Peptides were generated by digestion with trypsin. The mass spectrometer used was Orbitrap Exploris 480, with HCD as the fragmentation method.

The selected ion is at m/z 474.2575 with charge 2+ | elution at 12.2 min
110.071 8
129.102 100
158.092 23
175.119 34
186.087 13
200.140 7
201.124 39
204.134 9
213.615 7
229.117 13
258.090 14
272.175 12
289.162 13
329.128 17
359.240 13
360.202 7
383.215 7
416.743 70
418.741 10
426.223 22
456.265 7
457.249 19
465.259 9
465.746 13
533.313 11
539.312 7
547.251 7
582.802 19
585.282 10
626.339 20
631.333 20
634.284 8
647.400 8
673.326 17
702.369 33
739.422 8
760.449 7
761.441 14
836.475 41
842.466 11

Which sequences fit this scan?
DLAGRYPR (confidence 0.98)

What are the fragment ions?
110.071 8 ?
129.102 100 ?
158.092 23 y1-NH3
175.119 34 y1
186.087 13 ?
200.140 7 ?
201.124 39 a2
204.134 9 ?
213.615 7 ?
229.117 13 b2
258.090 14 ?
272.175 12 y2
289.162 13 ?
329.128 17 ?
359.240 13 ?
360.202 7 y6(2+)
383.215 7 ?
416.743 70 y7(2+)
418.741 10 ?
426.223 22 ?
456.265 7 ?
457.249 19 ?
465.259 9 ?
465.746 13 p-NH3(2+)
533.313 11 ?
539.312 7 ?
547.251 7 ?
582.802 19 ?
585.282 10 ?
626.339 20 ?
631.333 20 y5-NH3
634.284 8 ?
647.400 8 ?
673.326 17 ?
702.369 33 y6-NH3
739.422 8 ?
760.449 7 ?
761.441 14 ?
836.475 41 ?
842.466 11 ?
Another precursor seems to contribute: GAKPGCAPLSIHGGR, charge 3, m/z 474.26; its peaks: y3 289.162, y4 426.223, b7 585.282, y6 626.339, y7 739.422, y8 836.475